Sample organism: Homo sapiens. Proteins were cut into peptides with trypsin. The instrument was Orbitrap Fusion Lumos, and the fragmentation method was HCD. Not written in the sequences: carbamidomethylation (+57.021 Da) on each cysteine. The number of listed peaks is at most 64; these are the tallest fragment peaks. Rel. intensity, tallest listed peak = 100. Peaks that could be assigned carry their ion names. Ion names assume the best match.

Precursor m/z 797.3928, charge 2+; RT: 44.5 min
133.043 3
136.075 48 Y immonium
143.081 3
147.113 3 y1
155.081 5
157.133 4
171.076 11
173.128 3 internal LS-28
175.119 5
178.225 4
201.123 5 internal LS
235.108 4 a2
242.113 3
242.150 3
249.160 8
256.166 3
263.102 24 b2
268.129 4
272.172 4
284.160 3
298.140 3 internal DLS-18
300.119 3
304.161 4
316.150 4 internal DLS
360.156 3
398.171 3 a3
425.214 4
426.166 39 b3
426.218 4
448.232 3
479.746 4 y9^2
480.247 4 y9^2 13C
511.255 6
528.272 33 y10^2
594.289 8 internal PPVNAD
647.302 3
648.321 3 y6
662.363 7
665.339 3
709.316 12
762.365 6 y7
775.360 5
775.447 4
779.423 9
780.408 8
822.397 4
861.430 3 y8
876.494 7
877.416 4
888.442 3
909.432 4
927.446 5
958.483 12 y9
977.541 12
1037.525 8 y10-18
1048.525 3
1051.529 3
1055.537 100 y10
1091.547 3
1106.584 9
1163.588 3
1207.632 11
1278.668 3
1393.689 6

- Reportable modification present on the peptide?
  Negative.

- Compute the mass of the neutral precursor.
  The value is 1592.771 Da, the product of (m/z − 1.00728) and 2.

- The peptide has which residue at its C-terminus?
  Lysine, K.

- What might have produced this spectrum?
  {"FDYIPPVNADDLSK": 0.99}